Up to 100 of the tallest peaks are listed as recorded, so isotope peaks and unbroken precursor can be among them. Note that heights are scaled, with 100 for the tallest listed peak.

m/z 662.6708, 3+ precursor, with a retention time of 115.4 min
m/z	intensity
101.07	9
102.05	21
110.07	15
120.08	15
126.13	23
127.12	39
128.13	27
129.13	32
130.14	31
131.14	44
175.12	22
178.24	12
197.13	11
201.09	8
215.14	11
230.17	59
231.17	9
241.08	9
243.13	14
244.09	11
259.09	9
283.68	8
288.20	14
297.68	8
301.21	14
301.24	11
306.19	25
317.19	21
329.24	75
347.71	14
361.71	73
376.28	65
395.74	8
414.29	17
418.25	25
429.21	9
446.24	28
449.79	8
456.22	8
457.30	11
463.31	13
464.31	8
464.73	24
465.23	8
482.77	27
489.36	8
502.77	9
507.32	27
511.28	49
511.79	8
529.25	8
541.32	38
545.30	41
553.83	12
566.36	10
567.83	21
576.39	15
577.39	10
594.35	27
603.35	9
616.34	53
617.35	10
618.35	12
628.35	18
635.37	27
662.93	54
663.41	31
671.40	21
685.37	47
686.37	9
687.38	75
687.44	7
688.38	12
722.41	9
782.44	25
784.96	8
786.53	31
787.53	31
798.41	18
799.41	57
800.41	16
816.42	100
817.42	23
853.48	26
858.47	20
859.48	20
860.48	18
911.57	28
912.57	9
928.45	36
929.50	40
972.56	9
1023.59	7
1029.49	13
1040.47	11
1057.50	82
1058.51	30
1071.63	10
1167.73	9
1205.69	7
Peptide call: [+229.1629]-VPDSGNEEIEAAVEAAR
Probability correct: 0.99
Also possible: nothing close
Modifications: a TMT 6/10/11-plex tag on the N-terminus
Intensity explained: 53%
Bonds covered: 14 of 16
Taxon: Felis catus
Neutral mass: 1984.991 Da
Order not fixed by the main ion series: P2-D3
Assigned peaks: 102.05 imm. E | 126.13 tag reporter | 127.12 tag reporter | 128.13 tag reporter | 129.13 tag reporter | 130.14 tag reporter | 131.14 tag reporter | 175.12 y1 | 201.09 int. EA | 215.14 int. EI-CO | 230.17 tag ion | 231.17 tag ion M+1 | 241.08 int. EE-H2O | 243.13 int. EI | 244.09 int. NE | 259.09 int. EE | 301.24 a1 | 317.19 y3 | 329.24 b1 | 429.21 y4-NH3 | 446.24 y4 | 541.32 b3 | 545.30 y5 | 616.34 y6 | 617.35 y6 M+1 | 628.35 b4 | 685.37 b5 | 686.37 b5 M+1 | 687.38 y7 | 688.38 y7 M+1 | 798.41 y8-H2O | 799.41 b6 | 800.41 b6 M+1 | 816.42 y8 | 817.42 y8 M+1 | 928.45 b7 | 929.50 y9 | 1040.47 b8-NH3 | 1057.50 b8 | 1058.51 b8 M+1
Looks chimeric with: [+229.1629]-LNHQLEGLAFQMK[+229.1629]/3 at m/z 663.04, with 376.28 y1 | 457.30 b2 | 507.32 y2 | 594.35 b3 | 635.37 y3 | 722.41 b4 | 782.44 y4 | 853.48 y5 | 1023.59 y7 | 1205.69 b9

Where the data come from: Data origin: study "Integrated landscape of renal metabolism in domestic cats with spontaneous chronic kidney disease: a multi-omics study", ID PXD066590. The sample comes from Felis catus. Sample details: material: kidney cortex. Peptides were generated by digestion with trypsin. Spectra from Orbitrap Fusion Lumos.